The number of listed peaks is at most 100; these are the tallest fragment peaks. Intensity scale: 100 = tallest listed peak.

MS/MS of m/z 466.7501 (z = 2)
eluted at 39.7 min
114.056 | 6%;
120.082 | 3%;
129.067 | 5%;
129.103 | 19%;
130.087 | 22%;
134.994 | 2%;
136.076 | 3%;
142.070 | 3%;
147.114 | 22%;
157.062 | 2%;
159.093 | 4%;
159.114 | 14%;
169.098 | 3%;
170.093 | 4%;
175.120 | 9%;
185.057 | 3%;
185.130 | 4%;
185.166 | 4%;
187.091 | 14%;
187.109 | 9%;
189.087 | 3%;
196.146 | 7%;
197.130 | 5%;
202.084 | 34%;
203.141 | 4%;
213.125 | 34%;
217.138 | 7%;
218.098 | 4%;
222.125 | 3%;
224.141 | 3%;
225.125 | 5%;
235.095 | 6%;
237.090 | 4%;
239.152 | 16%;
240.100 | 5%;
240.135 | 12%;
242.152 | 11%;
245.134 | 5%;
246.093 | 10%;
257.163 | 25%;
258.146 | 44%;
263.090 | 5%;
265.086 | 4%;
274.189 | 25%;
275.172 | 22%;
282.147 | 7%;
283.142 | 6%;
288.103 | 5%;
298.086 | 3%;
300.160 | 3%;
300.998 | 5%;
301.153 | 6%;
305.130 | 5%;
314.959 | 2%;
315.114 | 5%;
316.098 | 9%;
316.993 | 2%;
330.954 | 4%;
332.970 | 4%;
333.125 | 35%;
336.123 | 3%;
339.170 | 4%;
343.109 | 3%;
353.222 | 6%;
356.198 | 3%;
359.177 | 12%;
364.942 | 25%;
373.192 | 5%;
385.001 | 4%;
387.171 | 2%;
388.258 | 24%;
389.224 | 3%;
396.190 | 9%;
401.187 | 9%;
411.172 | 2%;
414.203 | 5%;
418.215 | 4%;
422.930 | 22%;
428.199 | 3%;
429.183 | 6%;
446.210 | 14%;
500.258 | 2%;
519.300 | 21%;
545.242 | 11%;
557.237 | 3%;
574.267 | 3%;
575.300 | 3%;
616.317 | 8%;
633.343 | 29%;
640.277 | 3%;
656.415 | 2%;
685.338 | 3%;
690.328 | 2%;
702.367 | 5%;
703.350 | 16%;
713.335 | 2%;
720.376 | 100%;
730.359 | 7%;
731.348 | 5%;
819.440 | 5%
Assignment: [Acetyl]-AVSNMLQK - 99%
Mods: acetylation on the N-terminus | Error: +6.4 ppm | Bonds covered: 7 of 7 | From protein: Interleukin-12 subunit alpha (IL12A, P29459) | Residues: 47-54 | Organism: Homo sapiens | Residues the ladder does not order: none
Annotated peaks:
114.056  b1
129.103  y1-H2O
130.087  y1-NH3
147.114  y1
159.114  VS-CO internal
169.098  VS-H2O internal
185.130  a2
187.109  VS internal
202.084  SN internal
213.125  b2
217.138  ML-CO internal
218.098  NM-CO internal
242.152  LQ internal
245.134  ML internal
246.093  NM internal
257.163  y2-H2O
258.146  y2-NH3
275.172  y2
282.147  b3-H2O
283.142  VSN-H2O internal
300.160  b3
301.153  VSN internal
315.114  SNM-H2O internal
333.125  SNM internal
359.177  NML internal
373.192  MLQ internal
388.258  y3
396.190  b4-H2O
414.203  b4
446.210  SNML internal
519.300  y4
545.242  b5
616.317  y5-NH3
633.343  y5
702.367  y6-H2O
703.350  y6-NH3
720.376  y6
819.440  y7

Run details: Sample organism: Homo sapiens. The digestion used trypsin. The peptide ions were fragmented by HCD.